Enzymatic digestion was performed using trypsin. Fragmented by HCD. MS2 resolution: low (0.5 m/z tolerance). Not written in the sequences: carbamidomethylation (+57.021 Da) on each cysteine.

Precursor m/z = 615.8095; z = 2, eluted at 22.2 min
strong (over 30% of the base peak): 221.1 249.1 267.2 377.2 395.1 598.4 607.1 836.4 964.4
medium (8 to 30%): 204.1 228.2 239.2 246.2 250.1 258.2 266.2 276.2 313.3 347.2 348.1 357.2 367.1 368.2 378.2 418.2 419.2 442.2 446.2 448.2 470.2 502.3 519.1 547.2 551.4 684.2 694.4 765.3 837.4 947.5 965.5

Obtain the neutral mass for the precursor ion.
From (m/z − 1.00728) × 2 we get 1229.604 Da.

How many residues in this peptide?
It contains 11 residues.

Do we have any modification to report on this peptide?
No, nothing to report.

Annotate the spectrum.
246.2 is y2, 347.2 is y3, 418.2 is y4, 547.2 is y5, 694.4 is y6, 765.3 is y7, 836.4 is y8, 964.4 is y9, 551.4 is y10++, 267.2 is b2, 395.1 is b3, 684.2 is b6, 228.2 is y2-H2O, 947.5 is y9-NH3, 249.1 is b2-H2O, 377.2 is b3-H2O, 448.2 is b4-H2O, 519.1 is b5-H2O, 239.2 is a2, 367.1 is a3, 607.1 is p-H2O++, 837.4 is y8 iso1, 965.5 is y9 iso1

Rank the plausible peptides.
* EHQAAFEATVK	0.99

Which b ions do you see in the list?
b2, b3 and b6.

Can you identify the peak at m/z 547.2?
Identity of m/z 547.2: y5 - the last 5 residues (EATVK), charge 1+.

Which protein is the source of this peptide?
Phosphoribosylformylglycinamidine synthase subunit PurL (purL, P12042), residues 684 to 694.